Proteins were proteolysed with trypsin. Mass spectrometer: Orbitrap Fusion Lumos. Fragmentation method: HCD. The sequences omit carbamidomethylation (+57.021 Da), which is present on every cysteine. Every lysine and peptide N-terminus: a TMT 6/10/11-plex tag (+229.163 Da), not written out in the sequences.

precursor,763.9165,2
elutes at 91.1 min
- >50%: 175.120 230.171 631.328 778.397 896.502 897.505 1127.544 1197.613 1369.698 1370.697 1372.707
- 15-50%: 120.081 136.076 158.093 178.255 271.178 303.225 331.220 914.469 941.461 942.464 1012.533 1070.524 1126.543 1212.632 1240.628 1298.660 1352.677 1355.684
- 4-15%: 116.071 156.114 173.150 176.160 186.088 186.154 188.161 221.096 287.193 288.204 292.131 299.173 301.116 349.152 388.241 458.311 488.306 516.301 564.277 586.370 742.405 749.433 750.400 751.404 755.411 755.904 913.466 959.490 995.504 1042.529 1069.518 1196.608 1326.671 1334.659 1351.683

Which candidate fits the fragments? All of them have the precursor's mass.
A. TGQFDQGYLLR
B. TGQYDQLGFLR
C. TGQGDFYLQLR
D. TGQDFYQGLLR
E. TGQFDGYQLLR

TGQDFYQGLLR, listed as D. Counting the matched b and y ions gives 9 for A, 6 for B, 6 for C, 15 for D and 9 for E.

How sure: 0.99
Fragment matches:
ion	m/z
Imm-F	120.081
Imm-Y	136.076
y1-NH3+	158.093
y1+	175.120
intact tag	230.171
y2-NH3+	271.178
y2+	288.204
int QGL	299.173
int GQD	301.116
a1+	303.225
b1+	331.220
int YQG	349.152
b2+	388.241
y4+	458.311
a3+	488.306
b3+	516.301
y5+	586.370
b4+	631.328
y6+	749.433
a5+	750.400
b5+	778.397
y7+	896.502
a6+	913.466
b6+	941.461
b7+	1069.518
b8+	1126.543
y10+	1196.608